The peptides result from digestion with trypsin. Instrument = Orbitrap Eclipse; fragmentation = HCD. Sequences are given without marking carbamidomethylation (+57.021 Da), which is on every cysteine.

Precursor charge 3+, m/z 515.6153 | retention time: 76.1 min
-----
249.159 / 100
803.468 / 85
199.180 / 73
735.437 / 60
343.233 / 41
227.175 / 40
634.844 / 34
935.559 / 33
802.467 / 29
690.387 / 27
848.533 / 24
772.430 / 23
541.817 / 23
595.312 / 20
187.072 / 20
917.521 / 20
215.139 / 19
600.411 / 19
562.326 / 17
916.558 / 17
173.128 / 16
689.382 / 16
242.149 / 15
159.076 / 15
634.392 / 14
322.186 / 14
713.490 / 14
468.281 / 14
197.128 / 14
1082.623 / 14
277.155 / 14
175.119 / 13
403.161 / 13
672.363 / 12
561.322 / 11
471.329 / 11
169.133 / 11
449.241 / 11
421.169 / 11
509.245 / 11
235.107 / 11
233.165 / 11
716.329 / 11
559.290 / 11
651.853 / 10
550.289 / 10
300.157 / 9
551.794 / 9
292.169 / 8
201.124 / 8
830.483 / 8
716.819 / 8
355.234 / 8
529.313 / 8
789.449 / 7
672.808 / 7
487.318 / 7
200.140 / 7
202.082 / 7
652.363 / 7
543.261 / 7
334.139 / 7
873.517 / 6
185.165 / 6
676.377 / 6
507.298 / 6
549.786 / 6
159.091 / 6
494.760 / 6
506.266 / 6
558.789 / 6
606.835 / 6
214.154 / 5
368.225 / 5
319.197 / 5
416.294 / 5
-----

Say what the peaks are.
343.233	y3
471.329	y4
634.392	y5
735.437	y6
368.225	y6^2
848.533	y7
935.559	y8
468.281	y8^2
1082.623	y9
541.817	y9^2
634.844	y11^2
277.155	b2
249.159	a2
300.157	int LGE
334.139	int GEF
421.169	int GEFS
449.241	int FSIT

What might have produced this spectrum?
YLGEFSITYKPVK - confident

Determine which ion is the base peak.
m/z 249.159 = a2; the first 2 residues (YL), charge 1+, minus CO.

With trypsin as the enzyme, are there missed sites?
Zero missed sites.

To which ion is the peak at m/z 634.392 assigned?
The ion y5 accounts for m/z 634.392: the last 5 residues (YKPVK), charge 1+.

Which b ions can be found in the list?
b2.